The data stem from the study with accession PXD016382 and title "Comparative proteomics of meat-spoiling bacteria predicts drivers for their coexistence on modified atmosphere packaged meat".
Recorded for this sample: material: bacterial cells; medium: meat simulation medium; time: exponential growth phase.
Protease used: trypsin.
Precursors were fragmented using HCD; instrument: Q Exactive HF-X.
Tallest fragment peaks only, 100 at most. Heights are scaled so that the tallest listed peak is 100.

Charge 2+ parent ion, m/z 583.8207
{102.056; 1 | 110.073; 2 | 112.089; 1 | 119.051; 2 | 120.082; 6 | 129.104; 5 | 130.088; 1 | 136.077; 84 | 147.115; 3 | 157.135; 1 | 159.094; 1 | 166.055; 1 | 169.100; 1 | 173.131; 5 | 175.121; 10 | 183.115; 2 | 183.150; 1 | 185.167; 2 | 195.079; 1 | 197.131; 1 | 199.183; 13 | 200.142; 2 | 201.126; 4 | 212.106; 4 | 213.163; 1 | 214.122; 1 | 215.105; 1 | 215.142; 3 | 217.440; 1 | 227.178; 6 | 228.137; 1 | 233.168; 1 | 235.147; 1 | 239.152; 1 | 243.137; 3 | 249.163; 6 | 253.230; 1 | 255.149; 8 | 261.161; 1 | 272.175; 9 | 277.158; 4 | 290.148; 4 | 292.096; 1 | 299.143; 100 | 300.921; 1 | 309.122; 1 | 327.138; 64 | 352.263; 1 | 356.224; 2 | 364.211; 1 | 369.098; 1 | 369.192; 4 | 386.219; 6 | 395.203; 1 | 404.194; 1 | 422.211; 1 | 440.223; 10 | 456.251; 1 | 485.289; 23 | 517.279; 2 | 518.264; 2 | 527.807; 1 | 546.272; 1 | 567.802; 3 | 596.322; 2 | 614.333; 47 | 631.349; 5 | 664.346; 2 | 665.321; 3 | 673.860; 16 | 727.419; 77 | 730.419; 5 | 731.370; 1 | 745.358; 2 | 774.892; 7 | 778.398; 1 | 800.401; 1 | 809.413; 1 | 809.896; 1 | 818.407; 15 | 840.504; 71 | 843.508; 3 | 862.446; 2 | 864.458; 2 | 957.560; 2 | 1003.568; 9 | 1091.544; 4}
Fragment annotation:
- Imm-E, 102.056
- Imm-R-NH3, 112.089
- Imm-Y, 136.077
- y1, 175.121
- II-CO internal, 199.183
- NP internal, 212.106
- VN internal, 214.122
- IE-CO internal, 215.142
- II internal, 227.178
- IE internal, 243.137
- YI-CO internal, 249.163
- y2-NH3, 255.149
- y2, 272.175
- YI internal, 277.158
- a2, 299.143
- b2, 327.138
- IIE internal, 356.224
- y6++, 364.211
- y3-NH3, 369.192
- y3, 386.219
- b3-H2O, 422.211
- b3, 440.223
- IEVN internal, 456.251
- y4, 485.289
- y5-H2O, 596.322
- y5, 614.333
- b5-H2O, 664.346
- y6, 727.419
- y7, 840.504
- y8, 1003.568
Proposed peptide: YYIIEVNPR
Conf.: 99%
PTMs: none | Chemical formula: C55H83N13O15 | Calculated monoisotopic mass: 1165.6132 Da | Intensity explained: 80% | Bond coverage: 8 of 8 | Residues the ladder does not order: none